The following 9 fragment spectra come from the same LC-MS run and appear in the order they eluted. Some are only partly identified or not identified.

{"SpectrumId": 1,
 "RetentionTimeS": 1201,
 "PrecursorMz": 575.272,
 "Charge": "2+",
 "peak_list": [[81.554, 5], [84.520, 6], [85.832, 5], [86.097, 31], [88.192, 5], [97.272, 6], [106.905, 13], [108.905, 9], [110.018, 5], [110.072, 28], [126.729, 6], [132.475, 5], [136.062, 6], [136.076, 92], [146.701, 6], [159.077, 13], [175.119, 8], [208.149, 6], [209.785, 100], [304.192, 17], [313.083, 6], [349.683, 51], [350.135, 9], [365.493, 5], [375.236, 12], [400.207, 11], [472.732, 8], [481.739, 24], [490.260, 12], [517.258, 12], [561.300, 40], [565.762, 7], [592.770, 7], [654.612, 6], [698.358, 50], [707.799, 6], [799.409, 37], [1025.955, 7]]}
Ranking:
* DAYTHADLSR at M+1 [near certain]
Share of listed intensity explained: 65%; Stretches of unproven order: L8-S9
Peak labels: y1+ (175.12), y3+ (375.24), y4+ (490.26), y5+ (561.30), y6+ (698.36), y6++ (349.68), y7+ (799.41), y7++ (400.21), y8++ (481.74), y9++ (517.26), b3+ (350.14), y8-H2O++ (472.73), a2+ (159.08), parent-H2O++ (565.76), immonium L/I (86.10), immonium H (110.07), immonium Y (136.08)

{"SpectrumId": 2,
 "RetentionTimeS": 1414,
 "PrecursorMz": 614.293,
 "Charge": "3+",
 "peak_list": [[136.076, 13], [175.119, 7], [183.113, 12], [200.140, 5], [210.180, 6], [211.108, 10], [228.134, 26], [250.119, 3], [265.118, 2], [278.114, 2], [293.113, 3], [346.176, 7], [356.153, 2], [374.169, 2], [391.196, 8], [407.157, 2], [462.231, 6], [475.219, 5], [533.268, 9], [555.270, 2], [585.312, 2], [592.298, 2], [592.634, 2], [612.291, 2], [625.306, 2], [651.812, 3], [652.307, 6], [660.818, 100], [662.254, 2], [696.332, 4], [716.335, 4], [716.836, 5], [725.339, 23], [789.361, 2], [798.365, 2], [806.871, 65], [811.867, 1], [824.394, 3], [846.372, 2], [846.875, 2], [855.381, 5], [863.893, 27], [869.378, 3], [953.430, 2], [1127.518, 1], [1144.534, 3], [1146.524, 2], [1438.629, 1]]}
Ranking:
* LNYEPNREGAYAASER at M+1 [near certain]
Share of listed intensity explained: 87%; Stretches of unproven order: G9-A10, S14-E15
Peak labels: y1+ (175.12), y4+ (462.23), y5+ (533.27), y6+ (696.33), y8+ (824.39), y9+ (953.43), y10++ (555.27), y11++ (612.29), y12++ (660.82), y14++ (806.87), y15++ (863.89), b2+ (228.13), b3+ (391.20), b10+ (1144.53), b13++ (725.34), y12-H2O++ (651.81), y12-NH3++ (652.31), y14-NH3++ (798.37), y15-NH3++ (855.38), b2-NH3+ (211.11), b3-NH3+ (374.17), b10-NH3+ (1127.52), b13-H2O++ (716.34), b13-NH3++ (716.84), a2+ (200.14), int NY-CO (250.12), int YE-CO (265.12), int NY (278.11), int YE (293.11), int NYE (407.16), int PNREGA (625.31), immonium Y (136.08)

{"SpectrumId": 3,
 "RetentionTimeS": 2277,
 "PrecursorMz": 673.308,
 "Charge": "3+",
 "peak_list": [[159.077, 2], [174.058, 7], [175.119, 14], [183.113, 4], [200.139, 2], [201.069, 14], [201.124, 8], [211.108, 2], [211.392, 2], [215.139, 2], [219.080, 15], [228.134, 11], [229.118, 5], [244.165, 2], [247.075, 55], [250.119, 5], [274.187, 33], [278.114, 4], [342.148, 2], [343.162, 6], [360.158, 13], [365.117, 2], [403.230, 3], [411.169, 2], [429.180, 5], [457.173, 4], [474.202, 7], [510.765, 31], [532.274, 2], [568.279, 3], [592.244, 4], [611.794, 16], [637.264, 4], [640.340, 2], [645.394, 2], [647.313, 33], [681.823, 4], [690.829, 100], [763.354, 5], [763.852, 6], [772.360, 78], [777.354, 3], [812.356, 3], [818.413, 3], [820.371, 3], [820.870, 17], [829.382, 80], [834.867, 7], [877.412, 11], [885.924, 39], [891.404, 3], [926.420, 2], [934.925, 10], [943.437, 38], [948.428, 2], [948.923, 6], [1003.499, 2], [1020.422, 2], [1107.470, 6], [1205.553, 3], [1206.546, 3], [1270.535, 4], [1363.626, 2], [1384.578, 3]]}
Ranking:
* MDLNYSASDNAFREEVR at M+1 [near certain]
Share of listed intensity explained: 88%; Stretches of unproven order: N10-R13
Peak labels: y1+ (175.12), y2+ (274.19), y3+ (403.23), y4+ (532.27), y8++ (510.77), y9++ (568.28), y10++ (611.79), y11++ (647.31), y12++ (690.83), y13++ (772.36), y14++ (829.38), y15++ (885.92), y16++ (943.44), b2+ (247.08), b3+ (360.16), b4+ (474.20), b5+ (637.26), y6-NH3+ (818.41), y8-NH3+ (1003.50), y10-NH3+ (1205.55), y12-NH3+ (1363.63), y12-H2O++ (681.82), y13-H2O++ (763.35), y13-NH3++ (763.85), y14-H2O++ (820.37), y14-NH3++ (820.87), y15-NH3++ (877.41), y16-NH3++ (934.93), b3-H2O+ (342.15), b4-NH3+ (457.17), a2+ (219.08), int SA (159.08), int LN-CO (200.14), int DL-CO (201.12), int LN (228.13), int DL (229.12), int NY-CO (250.12), int NY (278.11), int DLN (343.16), y10-NH3+ isotope (1206.55)

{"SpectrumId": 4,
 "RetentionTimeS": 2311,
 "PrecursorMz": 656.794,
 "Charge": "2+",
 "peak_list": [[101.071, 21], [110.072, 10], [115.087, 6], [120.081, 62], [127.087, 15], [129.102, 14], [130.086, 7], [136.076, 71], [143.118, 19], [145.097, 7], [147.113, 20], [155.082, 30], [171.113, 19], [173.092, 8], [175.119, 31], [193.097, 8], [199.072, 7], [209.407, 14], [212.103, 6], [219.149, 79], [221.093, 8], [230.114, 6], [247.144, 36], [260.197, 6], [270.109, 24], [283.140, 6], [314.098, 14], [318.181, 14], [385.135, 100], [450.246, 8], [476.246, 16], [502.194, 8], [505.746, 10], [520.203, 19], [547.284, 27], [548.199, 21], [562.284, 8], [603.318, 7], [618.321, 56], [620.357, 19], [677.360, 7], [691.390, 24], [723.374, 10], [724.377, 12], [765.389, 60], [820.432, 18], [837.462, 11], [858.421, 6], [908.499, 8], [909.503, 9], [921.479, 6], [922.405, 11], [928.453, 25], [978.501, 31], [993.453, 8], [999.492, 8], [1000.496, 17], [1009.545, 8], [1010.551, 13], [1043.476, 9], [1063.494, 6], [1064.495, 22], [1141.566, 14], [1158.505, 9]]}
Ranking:
* (+26.02)-AGDDYFAASVDR [very likely]
Share of listed intensity explained: 48%; Stretches of unproven order: A1-G2, S9-D11
Peak labels: y1+ (175.12), y4+ (476.25), y5+ (547.28), y6+ (618.32), y7+ (765.39), y8+ (928.45), y9+ (1043.48), y10+ (1158.51), b2+ (155.08), b3+ (270.11), b4+ (385.14), b5+ (548.20), a2+ (127.09), a5+ (520.20), int AAS-H2O (212.10), int AAS (230.11), immonium F (120.08), immonium Y (136.08)

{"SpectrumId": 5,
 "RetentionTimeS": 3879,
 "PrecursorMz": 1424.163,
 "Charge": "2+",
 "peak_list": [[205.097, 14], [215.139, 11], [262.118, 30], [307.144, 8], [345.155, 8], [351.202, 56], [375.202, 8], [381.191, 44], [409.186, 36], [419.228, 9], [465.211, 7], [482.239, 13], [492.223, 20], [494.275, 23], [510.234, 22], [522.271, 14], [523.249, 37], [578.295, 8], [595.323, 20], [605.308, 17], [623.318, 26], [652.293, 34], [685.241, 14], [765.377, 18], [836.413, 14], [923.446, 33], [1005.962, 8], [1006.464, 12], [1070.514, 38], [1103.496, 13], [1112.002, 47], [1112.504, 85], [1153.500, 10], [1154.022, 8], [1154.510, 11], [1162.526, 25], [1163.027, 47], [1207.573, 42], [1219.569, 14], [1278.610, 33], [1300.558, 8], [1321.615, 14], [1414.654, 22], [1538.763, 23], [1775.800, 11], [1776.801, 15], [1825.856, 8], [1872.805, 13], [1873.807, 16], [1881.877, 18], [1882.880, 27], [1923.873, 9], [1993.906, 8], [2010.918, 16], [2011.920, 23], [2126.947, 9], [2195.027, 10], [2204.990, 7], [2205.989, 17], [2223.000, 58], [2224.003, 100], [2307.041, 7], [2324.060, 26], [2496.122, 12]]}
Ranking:
* GFGFITPDEGGNDLFAHFSAIEGN(+0.98)GFK at M+2 [likely]
Peak labels: y3+ (351.20), y5+ (523.25), y6+ (652.29), y7+ (765.38), y8+ (836.41), y9+ (923.45), y10+ (1070.51), y11+ (1207.57), y12+ (1278.61), y14+ (1538.76), y18+ (1881.88), y19+ (2010.92), y19++ (1005.96), y21+ (2223.00), y21++ (1112.00), y22+ (2324.06), y22++ (1162.53), b2+ (205.10), b3+ (262.12), b4+ (409.19), b5+ (522.27), b6+ (623.32), b17+ (1775.80), y19-NH3+ (1993.91), y21-H2O+ (2204.99), y21-NH3+ (2205.99), y21-NH3++ (1103.50), y22-NH3++ (1154.02), b6-H2O+ (605.31), a4+ (381.19), a5+ (494.28), a6+ (595.32), parent-NH3++ (1414.65), int IT (215.14), int GFIT (419.23), y19++ isotope (1006.46), y21++ isotope (1112.50), y22++ isotope (1163.03), b17+ isotope (1776.80), y18+ isotope (1882.88), y19+ isotope (2011.92), y21+ isotope (2224.00)

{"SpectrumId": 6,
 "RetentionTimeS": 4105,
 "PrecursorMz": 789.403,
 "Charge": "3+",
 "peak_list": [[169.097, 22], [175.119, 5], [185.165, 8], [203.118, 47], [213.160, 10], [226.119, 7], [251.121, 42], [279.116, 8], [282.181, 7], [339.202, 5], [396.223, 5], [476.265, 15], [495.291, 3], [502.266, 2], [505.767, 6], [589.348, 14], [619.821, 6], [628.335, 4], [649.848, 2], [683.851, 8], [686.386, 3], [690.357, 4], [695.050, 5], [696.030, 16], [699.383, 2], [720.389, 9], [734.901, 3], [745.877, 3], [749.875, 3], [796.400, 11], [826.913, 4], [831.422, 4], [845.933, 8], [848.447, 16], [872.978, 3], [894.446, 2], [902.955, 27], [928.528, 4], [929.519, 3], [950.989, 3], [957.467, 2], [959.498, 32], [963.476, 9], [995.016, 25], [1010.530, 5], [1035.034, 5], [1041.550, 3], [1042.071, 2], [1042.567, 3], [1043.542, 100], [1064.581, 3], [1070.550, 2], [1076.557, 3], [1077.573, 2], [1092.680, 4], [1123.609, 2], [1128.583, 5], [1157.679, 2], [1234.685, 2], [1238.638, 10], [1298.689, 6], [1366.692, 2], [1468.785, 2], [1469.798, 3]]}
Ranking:
* FMPALNVTREEIDQMIGMLR at M+2 [near certain]
Share of listed intensity explained: 67%; Stretches of unproven order: F1-M2, R9-E11, G17-L19
Peak labels: y1+ (175.12), y4+ (476.27), y5+ (589.35), y6+ (720.39), y7+ (848.45), y8+ (963.48), y9+ (1076.56), y12++ (745.88), y13++ (796.40), y14++ (845.93), y15++ (902.96), y16++ (959.50), y17++ (995.02), y18++ (1043.54), y18+++ (696.03), b2+ (279.12), y7-NH3+ (831.42), y15-NH3++ (894.45), y16-NH3++ (950.99), y18-NH3++ (1035.03), b13-H2O++ (749.88), a2+ (251.12), int PA (169.10), int PAL (282.18), int PALN (396.22), int PALNV (495.29)

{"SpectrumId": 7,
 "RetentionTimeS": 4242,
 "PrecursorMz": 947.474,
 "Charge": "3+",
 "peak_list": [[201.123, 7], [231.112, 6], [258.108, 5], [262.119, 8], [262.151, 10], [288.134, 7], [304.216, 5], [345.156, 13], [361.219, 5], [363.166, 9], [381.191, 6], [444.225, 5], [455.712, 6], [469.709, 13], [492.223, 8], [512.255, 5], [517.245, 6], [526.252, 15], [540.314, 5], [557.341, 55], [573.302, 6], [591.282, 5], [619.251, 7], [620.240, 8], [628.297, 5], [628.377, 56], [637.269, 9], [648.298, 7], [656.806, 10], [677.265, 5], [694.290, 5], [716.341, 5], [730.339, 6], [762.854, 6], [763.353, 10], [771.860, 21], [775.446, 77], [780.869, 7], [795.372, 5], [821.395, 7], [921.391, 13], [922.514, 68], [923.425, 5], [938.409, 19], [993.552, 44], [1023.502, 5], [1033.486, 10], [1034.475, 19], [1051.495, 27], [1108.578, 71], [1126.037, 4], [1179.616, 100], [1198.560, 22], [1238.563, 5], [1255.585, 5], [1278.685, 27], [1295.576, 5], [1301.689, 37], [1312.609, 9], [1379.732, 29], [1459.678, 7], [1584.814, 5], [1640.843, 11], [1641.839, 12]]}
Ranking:
* QQHGAN(+0.98)GPFLFGGFTVADAFFAPVVSR at M+2 [likely]
* QQ(+0.98)HGANGPFLFGGFTVADAFFAPVVSR at M+2 [long shot]
Peak labels, taking the likeliest candidate: y2+ (262.15), y3+ (361.22), y5+ (557.34), y6+ (628.38), y7+ (775.45), y8+ (922.51), y9+ (993.55), y10+ (1108.58), y11+ (1179.62), y12+ (1278.69), y13+ (1379.73), y16+ (1640.84), b6+ (637.27), b7+ (694.29), b9+ (938.41), b9++ (469.71), b10+ (1051.50), b10++ (526.25), b11+ (1198.56), b12+ (1255.59), b12++ (628.30), b13+ (1312.61), b13++ (656.81), b14+ (1459.68), b14++ (730.34), b15++ (780.87), b18++ (923.43), y5-NH3+ (540.31), b6-NH3+ (620.24), b7-NH3+ (677.27), b9-NH3+ (921.39), b10-H2O+ (1033.49), b10-NH3+ (1034.48), b10-H2O++ (517.25), b12-NH3+ (1238.56), b13-NH3+ (1295.58), b13-NH3++ (648.30), b15-H2O++ (771.86), b16-H2O++ (821.40), a10+ (1023.50), int TV (201.12), int ADA (258.11), int FGG (262.12), int GGFT (363.17), y16+ isotope (1641.84)

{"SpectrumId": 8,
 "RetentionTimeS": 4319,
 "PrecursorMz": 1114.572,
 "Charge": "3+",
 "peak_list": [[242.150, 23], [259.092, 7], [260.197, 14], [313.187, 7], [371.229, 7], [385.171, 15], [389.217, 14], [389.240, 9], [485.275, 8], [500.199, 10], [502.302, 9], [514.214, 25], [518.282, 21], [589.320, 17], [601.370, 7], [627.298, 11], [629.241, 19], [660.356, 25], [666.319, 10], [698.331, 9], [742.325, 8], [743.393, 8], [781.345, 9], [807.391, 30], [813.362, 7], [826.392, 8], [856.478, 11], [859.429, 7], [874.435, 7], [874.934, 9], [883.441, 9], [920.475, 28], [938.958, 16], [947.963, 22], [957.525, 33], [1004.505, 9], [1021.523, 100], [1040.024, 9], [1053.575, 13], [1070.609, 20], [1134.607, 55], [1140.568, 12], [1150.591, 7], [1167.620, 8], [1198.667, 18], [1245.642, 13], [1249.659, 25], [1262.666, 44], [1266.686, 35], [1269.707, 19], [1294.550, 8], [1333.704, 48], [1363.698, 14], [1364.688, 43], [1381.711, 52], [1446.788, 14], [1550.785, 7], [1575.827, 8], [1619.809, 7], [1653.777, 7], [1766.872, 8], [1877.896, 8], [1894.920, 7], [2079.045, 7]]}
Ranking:
* QIFLVDTHVNVDPSAEELAQITLM(+15.99)AAEELK at M+1 [very likely]
Share of listed intensity explained: 88%; Stretches of unproven order: Q1-I2, D6-V9, P13-E16, L29-K30
Peak labels: y2+ (260.20), y3+ (389.24), y4+ (518.28), y5+ (589.32), y6+ (660.36), y7+ (807.39), y8+ (920.48), y9+ (1021.52), y10+ (1134.61), y11+ (1262.67), y12+ (1333.70), y13+ (1446.79), y14+ (1575.83), b2+ (242.15), b3+ (389.22), b4+ (502.30), b5+ (601.37), b9+ (1053.58), b10+ (1167.62), b11+ (1266.69), b12+ (1381.71), b16++ (883.44), b17+ (1894.92), b17++ (947.96), b18++ (1004.51), b19+ (2079.05), b19++ (1040.02), y3-H2O+ (371.23), y7-CH4SO+ (743.39), y8-CH4SO+ (856.48), y9-CH4SO+ (957.53), y10-CH4SO+ (1070.61), y11-CH4SO+ (1198.67), y11-NH3+ (1245.64), y12-CH4SO+ (1269.71), b4-NH3+ (485.28), b10-NH3+ (1150.59), b11-NH3+ (1249.66), b12-H2O+ (1363.70), b12-NH3+ (1364.69), b15-NH3+ (1619.81), b16-H2O++ (874.44), b16-NH3++ (874.93), b17-NH3+ (1877.90), b17-H2O++ (938.96), int EE (259.09), int VNV (313.19), int PSAE (385.17), int PSAEE (514.21), int PSAEEL (627.30)

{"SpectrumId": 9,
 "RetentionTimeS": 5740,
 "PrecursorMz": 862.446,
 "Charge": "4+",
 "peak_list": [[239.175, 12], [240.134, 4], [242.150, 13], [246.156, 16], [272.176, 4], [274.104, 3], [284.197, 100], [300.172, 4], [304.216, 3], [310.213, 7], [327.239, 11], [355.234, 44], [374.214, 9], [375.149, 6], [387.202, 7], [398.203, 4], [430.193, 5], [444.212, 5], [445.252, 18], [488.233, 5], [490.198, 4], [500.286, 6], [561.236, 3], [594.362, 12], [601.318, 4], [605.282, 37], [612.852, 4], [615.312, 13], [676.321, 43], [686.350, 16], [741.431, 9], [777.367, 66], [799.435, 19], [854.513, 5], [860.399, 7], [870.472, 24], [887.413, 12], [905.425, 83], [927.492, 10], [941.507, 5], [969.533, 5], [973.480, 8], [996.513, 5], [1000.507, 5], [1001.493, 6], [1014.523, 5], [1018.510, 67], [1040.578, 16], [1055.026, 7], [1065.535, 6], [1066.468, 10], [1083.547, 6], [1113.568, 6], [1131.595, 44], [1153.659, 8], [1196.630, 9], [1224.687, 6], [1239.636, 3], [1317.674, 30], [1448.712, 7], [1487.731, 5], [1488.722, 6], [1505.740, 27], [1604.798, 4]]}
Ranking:
* GLLAPAAFIDALAGSSIASDVGMWLLQTAC(+57.02)AQAR at M+1 [near certain]
Share of listed intensity explained: 79%; Stretches of unproven order: G1-L3, P5-A7, A13-D20, A33-R34
Peak labels: y2+ (246.16), y3+ (374.21), y4+ (445.25), y5+ (605.28), y6+ (676.32), y7+ (777.37), y8+ (905.43), y9+ (1018.51), y10+ (1131.60), y11+ (1317.67), y12+ (1448.71), y13+ (1505.74), y14+ (1604.80), b3+ (284.20), b4+ (355.23), b7+ (594.36), b8+ (741.43), b9+ (854.51), b10+ (969.53), b11+ (1040.58), b12+ (1153.66), y8-H2O+ (887.41), y8-H2O++ (444.21), y9-H2O+ (1000.51), y13-H2O+ (1487.73), y13-NH3+ (1488.72), a4+ (327.24), int APA (240.13), int LQ (242.15), int WL-CO (272.18), int ASD (274.10), int WL (300.17), int GMW (375.15), int PAAF (387.20), int GMWL (488.23), int PAAFI (500.29), int PAAFID (615.31)

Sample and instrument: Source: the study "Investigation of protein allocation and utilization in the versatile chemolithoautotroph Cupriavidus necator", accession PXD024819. Organism(s): Cupriavidus necator H16. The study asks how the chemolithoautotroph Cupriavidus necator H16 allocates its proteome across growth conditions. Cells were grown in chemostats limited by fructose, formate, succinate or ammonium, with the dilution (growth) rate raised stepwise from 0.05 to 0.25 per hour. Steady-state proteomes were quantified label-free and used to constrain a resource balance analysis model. Sample conditions: strain: H16 (DSM 428); genome: GCA_000009285.2; material: whole cells; setting: chemostat steady state; medium: minimal medium, ammonium limitation (fructose carbon source); dilution rate: 0.20 per hour. Enzyme: trypsin. Fragmentation by HCD; spectra measured on Q Exactive HF.